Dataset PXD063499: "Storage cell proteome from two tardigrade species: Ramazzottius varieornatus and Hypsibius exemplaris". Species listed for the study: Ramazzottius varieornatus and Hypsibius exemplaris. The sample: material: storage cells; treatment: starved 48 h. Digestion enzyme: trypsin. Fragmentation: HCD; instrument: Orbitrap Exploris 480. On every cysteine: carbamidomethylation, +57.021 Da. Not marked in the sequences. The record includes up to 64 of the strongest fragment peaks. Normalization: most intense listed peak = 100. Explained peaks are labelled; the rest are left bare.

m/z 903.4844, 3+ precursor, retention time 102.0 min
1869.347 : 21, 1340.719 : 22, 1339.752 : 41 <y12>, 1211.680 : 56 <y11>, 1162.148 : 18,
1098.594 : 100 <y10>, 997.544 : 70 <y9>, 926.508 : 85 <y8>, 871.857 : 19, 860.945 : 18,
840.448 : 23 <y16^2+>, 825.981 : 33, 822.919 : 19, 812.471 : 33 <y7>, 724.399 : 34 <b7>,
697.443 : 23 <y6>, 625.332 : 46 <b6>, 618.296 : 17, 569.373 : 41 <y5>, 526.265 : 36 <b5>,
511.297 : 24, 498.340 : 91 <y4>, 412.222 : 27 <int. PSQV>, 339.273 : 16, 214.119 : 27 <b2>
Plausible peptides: {"VNPSQVVFTGPSGVQLTANDQAPLIR": 0.99}
Precursor error: +0.8 ppm
Cleavages seen: 14 of 25
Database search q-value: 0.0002
Species: Ramazzottius varieornatus
Precursor neutral mass: 2707.431 Da